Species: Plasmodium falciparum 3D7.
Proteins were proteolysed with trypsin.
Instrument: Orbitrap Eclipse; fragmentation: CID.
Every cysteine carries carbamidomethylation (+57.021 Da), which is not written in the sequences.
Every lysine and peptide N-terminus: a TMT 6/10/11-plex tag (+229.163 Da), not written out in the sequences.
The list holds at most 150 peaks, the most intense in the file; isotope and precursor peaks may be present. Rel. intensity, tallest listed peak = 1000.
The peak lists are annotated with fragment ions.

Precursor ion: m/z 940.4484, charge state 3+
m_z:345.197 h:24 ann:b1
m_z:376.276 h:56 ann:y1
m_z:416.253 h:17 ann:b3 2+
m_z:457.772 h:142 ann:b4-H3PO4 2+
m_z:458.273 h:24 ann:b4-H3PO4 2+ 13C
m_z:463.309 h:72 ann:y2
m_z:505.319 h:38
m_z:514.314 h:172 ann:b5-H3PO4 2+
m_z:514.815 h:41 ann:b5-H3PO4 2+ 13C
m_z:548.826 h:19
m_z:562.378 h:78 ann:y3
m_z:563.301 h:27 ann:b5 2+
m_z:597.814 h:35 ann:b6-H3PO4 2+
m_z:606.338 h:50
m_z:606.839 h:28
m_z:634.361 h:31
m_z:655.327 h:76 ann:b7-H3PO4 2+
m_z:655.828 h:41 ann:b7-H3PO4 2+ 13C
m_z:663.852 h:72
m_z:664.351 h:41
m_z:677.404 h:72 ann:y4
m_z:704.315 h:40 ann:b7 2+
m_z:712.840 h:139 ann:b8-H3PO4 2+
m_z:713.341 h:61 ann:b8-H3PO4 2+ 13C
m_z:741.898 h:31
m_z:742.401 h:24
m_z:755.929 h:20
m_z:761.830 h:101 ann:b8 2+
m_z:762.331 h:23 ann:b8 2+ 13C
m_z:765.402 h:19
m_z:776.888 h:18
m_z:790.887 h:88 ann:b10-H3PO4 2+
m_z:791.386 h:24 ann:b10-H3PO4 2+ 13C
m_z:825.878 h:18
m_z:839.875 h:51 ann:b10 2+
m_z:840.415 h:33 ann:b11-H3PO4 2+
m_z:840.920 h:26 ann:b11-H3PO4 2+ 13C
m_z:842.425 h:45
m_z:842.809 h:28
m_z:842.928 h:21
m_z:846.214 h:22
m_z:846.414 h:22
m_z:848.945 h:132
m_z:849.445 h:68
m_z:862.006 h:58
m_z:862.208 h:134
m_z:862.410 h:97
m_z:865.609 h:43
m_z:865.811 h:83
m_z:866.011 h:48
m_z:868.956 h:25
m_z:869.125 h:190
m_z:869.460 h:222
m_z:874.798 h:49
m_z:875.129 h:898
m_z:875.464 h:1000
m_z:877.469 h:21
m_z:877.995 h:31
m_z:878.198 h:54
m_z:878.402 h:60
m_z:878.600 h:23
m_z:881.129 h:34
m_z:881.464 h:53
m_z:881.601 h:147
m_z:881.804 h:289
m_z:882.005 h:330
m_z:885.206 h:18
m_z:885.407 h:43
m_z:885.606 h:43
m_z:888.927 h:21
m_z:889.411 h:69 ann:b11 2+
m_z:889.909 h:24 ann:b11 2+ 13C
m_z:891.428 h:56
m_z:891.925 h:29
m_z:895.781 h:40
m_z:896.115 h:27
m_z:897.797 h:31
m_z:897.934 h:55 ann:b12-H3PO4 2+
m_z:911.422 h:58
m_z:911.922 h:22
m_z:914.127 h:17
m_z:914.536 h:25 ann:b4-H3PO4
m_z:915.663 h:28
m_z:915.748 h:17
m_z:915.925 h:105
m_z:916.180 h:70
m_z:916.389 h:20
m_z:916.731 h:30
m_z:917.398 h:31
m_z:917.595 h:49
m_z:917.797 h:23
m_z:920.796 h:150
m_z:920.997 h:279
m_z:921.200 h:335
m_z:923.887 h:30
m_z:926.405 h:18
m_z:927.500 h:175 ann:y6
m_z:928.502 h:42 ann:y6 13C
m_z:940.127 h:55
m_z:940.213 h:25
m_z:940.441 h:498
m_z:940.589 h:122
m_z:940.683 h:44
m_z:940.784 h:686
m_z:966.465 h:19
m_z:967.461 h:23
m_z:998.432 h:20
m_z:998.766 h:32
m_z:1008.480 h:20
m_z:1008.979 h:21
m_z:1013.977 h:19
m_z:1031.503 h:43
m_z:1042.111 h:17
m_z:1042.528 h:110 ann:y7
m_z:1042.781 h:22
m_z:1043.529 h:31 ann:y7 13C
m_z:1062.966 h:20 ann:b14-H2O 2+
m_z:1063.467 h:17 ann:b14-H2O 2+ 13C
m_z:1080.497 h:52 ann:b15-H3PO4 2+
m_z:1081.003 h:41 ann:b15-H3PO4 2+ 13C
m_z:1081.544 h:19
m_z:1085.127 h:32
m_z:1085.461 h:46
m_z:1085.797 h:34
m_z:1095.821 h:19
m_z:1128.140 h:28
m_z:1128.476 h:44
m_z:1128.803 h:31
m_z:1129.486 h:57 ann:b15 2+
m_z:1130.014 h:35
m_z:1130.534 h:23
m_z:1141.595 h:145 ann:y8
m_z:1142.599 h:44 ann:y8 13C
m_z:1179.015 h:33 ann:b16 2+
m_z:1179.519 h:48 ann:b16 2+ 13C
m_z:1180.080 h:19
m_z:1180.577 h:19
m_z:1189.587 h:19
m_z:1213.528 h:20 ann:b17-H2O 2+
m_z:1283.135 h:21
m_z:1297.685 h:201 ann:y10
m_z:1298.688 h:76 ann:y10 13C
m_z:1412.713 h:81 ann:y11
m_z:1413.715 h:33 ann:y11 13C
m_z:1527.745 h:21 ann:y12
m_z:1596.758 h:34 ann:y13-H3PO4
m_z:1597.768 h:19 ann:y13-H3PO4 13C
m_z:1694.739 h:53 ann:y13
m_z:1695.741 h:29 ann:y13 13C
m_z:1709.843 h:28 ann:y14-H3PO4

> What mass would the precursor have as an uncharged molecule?
2818.323 Da, calculated as (m/z − 1.00728) × 3.

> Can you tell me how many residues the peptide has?
18 residues.

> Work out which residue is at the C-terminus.
Lysine (K)

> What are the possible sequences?
DEKT[Phospho]IS[Phospho]DDGVVDSYDVSK
Estimated probability: 99%

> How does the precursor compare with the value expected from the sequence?
By calculation the m/z is 940.4463, which means an error of +2.2 ppm.

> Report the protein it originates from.
Mannose-6-phosphate isomerase, putative (PF3D7_0801800, Q8IAL6), residues 603 to 620.

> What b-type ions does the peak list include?
b1, b3, b5, b7, b8, b10, b11, b15 and b16.

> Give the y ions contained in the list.
y1, y2, y3, y4, y6, y7, y8, y10, y11, y12 and y13.